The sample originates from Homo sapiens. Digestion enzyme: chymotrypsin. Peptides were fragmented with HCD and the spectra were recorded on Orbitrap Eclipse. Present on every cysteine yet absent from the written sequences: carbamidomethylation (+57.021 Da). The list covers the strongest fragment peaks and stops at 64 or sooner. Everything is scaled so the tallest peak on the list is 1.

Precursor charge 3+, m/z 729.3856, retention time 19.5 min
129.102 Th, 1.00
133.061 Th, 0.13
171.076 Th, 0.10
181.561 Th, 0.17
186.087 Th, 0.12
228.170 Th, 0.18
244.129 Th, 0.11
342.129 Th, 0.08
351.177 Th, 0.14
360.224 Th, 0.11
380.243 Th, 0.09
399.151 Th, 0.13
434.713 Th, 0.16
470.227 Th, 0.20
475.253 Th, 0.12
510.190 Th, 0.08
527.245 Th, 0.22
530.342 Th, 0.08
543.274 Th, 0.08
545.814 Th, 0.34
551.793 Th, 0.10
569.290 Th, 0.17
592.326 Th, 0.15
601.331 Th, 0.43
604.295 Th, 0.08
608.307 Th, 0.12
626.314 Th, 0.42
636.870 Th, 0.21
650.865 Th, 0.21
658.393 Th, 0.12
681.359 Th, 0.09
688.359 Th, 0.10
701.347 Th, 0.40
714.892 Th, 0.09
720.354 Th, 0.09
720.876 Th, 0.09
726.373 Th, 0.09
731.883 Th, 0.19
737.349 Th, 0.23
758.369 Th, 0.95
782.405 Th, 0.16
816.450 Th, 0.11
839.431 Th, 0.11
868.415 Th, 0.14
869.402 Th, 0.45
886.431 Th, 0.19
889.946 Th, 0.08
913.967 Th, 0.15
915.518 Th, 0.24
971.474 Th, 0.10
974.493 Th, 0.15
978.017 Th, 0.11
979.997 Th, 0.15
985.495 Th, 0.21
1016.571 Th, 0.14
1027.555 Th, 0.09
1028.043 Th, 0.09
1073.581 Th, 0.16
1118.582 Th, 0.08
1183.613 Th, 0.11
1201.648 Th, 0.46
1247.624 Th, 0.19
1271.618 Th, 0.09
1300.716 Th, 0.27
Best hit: VKNTSKGTVTGQVQGPEDKVN
Estimated confidence: near certain
Close rivals: nothing close
Modified residues: none | Formula: C91H156N28O34 | Mass error: +0.5 ppm | Backbone bonds with an ion: 15 of 20 | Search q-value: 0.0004 | Source protein: Acylphosphatase-2 (ACYP2, P14621) | Protein positions: 40-60 | Taxon: Homo sapiens
Matched peaks:
758.369: y7
1201.648: b12
869.402: y8-NH3
601.331: b12 2+
701.347: y6
1300.716: b13
915.518: b9
650.865: b13 2+
985.495: y9
470.227: int. PEDK
886.431: y8
228.170: b2
569.290: int. PEDKV
1073.581: b11
434.713: y8-H2O 2+
592.326: b12-H2O 2+
979.997: y19 2+
913.967: b18 2+
1016.571: b10
868.415: y8-H2O
351.177: y6 2+
133.061: y1
399.151: int. GPED
186.087: int. GQ
475.253: y4
658.393: b6
360.224: y3
816.450: b8
244.129: int. DK
978.017: b19 2+
971.474: y19-NH3 2+
714.892: b14 2+
1027.555: b20 2+
1271.618: y12
342.129: int. PED
604.295: y5